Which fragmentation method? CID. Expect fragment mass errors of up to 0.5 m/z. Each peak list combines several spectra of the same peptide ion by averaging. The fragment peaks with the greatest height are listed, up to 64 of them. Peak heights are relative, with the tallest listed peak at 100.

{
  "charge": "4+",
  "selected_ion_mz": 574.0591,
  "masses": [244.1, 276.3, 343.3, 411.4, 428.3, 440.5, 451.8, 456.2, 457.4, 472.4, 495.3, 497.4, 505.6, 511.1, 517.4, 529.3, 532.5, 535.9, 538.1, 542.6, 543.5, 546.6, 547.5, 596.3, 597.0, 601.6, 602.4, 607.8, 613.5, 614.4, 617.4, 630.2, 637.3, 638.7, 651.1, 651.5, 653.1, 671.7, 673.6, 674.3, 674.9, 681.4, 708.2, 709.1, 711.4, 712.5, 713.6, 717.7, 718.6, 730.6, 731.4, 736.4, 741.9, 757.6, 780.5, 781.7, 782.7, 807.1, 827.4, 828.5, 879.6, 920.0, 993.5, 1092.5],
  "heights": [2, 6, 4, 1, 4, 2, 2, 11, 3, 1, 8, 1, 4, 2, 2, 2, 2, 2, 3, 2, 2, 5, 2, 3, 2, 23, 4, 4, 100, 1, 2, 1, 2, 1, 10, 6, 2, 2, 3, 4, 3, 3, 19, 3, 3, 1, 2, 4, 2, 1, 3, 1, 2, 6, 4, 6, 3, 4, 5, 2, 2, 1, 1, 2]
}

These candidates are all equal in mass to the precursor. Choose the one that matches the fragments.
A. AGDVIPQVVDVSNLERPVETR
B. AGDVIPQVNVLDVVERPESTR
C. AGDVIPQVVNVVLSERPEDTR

Candidate C, AGDVIPQVVNVVLSERPEDTR. The number of matched b and y ions is 16 for A, 13 for B and 21 for C.

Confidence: secure
Peak assignments: 276.3 y2+, 451.8 y7++, 495.3 y8++, 601.6 y10++, 651.1 y11++, 708.2 y12++, 757.6 y13++, 807.1 y14++, 613.5 y16+++, 343.3 b4+, 456.2 b5+, 681.4 b7+, 780.5 b8+, 457.4 b5+ iso1